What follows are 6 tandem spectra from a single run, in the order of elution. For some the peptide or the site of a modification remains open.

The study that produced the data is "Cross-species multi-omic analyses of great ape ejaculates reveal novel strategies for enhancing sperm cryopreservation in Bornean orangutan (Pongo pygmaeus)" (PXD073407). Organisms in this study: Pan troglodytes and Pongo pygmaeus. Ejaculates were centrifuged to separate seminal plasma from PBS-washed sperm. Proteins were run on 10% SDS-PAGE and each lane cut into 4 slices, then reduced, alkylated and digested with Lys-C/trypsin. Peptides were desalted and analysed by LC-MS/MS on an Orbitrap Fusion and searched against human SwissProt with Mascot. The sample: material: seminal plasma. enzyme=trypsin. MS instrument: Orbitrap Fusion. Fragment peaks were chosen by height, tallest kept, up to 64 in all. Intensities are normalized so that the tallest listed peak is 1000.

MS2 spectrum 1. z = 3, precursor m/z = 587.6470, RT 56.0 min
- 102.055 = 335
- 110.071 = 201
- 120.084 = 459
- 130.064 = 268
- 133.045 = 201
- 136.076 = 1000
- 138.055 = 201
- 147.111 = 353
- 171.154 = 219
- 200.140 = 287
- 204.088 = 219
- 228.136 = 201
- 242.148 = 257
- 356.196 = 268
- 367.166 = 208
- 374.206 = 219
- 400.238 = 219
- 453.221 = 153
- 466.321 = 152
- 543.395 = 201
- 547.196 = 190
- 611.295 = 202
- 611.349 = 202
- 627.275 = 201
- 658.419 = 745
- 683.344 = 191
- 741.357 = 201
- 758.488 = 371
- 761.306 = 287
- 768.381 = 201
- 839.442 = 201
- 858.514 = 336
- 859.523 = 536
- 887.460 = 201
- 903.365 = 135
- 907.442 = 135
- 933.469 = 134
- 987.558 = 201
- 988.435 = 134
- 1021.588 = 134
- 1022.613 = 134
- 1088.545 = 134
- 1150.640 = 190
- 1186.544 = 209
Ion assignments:
147.11	y1
543.40	y5
658.42	y6
858.51	y8
1021.59	y9
1150.64	y10
228.14	b2
356.20	b3
200.14	a2
102.06	Imm-E
136.08	Imm-Y
Hits:
1) NLQPASEYTVS[+27.9949]LVAIK (0.90)
Error: -9.3 ppm
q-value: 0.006

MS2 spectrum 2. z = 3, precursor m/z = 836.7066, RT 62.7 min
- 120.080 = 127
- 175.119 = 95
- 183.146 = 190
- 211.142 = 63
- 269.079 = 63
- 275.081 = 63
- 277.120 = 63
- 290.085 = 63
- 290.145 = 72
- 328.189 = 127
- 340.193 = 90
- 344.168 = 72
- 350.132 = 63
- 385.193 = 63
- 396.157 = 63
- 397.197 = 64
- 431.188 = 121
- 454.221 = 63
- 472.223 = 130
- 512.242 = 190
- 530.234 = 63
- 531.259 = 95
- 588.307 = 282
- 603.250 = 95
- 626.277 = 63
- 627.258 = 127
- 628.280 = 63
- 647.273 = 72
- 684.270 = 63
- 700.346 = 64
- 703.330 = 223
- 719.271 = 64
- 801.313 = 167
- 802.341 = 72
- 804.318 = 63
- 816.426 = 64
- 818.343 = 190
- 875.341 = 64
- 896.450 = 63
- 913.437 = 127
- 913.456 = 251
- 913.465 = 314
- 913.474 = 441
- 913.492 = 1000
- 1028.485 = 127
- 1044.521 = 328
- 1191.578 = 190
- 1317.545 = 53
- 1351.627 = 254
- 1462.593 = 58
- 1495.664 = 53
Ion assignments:
175.12	y1
290.15	y2
588.31	y5
703.33	y6
816.43	y7
913.47	y8
1044.52	y9
1191.58	y10
1351.63	y11
431.19	b4
818.34	b7
1028.49	b9
1317.55	b11
472.22	y4-NH3
896.45	y8-NH3
512.24	b5-H2O
626.28	b6-H2O
801.31	b7-NH3
211.14	internal PI
120.08	Imm-F
Hits:
1) TNTNVNC[+71.0371]PIEC[+57.0215]FMPLDVQADR (0.70)
2) anything else (0.30)

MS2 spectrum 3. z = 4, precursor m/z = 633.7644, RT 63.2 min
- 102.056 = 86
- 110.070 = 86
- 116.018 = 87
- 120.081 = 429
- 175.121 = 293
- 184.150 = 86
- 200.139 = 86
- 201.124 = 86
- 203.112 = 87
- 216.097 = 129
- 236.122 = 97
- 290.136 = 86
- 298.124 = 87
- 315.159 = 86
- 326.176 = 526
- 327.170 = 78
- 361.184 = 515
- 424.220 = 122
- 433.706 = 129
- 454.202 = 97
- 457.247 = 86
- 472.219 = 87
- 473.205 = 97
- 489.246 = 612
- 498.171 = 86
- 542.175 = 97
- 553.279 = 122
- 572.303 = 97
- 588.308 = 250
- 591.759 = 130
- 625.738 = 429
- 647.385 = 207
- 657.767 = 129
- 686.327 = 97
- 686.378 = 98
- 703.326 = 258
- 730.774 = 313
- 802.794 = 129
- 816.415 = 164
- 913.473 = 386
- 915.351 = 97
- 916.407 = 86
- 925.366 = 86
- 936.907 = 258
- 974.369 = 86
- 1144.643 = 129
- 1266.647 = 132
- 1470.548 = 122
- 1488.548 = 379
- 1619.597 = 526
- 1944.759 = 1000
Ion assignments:
175.12	y1
361.18	y3
489.25	y4
588.31	y5
703.33	y6
816.42	y7
913.47	y8
457.25	y8++
216.10	b2
1488.55	b12
1619.60	b13
1944.76	b16
472.22	y4-NH3
236.12	y4-H2O++
1470.55	b12-H2O
120.08	Imm-F
Hits:
1) TNTNVNC[+57.0215]PIEC[+57.0215]FMPLDVQADR plus a calcium ion in place of two protons (+37.947 Da), site not determined (0.40)
2) anything else (0.60)

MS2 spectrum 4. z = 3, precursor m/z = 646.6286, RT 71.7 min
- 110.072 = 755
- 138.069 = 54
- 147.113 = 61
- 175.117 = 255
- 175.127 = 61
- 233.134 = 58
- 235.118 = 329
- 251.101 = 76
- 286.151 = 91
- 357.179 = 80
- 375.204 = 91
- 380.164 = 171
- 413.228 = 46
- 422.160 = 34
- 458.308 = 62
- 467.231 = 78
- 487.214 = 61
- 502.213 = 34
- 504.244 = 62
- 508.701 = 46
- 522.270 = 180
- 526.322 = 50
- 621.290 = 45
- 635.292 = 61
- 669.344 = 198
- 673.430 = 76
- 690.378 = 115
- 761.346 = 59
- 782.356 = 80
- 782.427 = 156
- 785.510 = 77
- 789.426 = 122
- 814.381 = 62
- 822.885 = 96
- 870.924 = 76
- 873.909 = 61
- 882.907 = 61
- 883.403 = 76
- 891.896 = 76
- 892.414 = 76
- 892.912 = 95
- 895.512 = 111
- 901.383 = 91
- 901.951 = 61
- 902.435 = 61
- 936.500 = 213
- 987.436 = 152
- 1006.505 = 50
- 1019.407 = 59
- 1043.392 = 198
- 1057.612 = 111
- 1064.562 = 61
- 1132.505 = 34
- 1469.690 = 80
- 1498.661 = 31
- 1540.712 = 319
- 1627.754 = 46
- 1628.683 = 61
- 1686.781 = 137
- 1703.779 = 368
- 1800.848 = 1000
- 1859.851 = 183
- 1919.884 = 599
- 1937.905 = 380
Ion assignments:
175.12	y1
375.20	y3
522.27	y4
669.34	y5
782.43	y6
895.51	y7
1540.71	y12
1703.78	y13
1800.85	y14
235.12	b2
1043.39	b8
635.29	b10++
782.36	b12++
286.15	y2-H2O
1686.78	y13-NH3
891.90	y14-H2O++
892.41	y14-NH3++
380.16	b3-H2O
761.35	b6-H2O
1937.91	precursor
110.07	Imm-H
892.91	y14-NH3++ 13C
Hits:
1) HPYFYAPELLFFAER plus a calcium ion in place of two protons (+37.947 Da), site not determined (0.90)

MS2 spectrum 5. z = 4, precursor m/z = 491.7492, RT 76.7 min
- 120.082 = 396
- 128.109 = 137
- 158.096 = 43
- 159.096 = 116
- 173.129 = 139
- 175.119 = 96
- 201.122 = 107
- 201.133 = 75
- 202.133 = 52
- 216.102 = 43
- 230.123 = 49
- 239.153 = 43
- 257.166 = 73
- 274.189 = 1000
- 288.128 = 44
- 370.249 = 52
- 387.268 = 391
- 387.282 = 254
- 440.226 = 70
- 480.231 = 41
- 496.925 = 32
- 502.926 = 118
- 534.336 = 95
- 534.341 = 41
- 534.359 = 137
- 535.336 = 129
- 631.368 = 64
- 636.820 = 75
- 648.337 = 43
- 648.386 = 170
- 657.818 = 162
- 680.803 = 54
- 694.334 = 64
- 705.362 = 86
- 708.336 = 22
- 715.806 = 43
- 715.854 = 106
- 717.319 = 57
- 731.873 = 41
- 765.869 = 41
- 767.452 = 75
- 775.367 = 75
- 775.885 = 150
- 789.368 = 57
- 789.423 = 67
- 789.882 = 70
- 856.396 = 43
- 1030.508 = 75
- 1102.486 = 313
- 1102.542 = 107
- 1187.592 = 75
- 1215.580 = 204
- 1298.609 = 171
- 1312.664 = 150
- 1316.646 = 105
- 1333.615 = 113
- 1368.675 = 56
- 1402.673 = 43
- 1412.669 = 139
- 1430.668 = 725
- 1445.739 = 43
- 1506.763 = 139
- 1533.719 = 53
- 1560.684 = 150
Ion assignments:
175.12	y1
274.19	y2
387.27	y3
534.34	y4
648.39	y5
1312.66	y11
705.36	y12++
1506.76	y13
789.42	y14++
201.12	b2
1102.49	b10
1215.58	b11
1316.65	b12
1430.67	b13
370.25	y3-NH3
631.37	y5-NH3
440.23	b4-H2O
1298.61	b12-H2O
1412.67	b13-H2O
1560.68	b14-NH3
173.13	a2
1187.59	a11
1402.67	a13
120.08	Imm-F
Hits:
1) VTWAPPPSIDLTNFLVR with a potassium ion in place of a proton (+37.956 Da) (unlocalised) (0.90)

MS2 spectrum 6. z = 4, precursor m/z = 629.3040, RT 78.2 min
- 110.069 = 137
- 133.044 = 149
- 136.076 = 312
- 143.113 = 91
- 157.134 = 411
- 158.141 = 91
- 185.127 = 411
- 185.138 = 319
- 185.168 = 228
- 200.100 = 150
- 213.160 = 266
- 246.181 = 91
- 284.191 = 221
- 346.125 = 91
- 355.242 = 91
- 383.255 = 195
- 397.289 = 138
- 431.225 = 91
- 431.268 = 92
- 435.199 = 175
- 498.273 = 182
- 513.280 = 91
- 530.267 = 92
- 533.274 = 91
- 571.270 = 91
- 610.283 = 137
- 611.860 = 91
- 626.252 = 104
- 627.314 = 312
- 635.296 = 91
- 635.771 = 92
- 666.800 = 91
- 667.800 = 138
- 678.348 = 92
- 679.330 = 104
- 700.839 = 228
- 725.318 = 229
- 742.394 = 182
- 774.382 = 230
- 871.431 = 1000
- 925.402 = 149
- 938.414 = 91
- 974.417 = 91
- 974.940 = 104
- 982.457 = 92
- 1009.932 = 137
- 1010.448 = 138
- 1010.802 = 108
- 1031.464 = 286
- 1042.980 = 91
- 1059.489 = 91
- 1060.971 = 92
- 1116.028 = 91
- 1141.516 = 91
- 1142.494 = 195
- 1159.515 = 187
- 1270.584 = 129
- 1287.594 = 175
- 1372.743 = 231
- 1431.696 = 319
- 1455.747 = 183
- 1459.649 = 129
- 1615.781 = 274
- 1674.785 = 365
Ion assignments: -
Hits: unassigned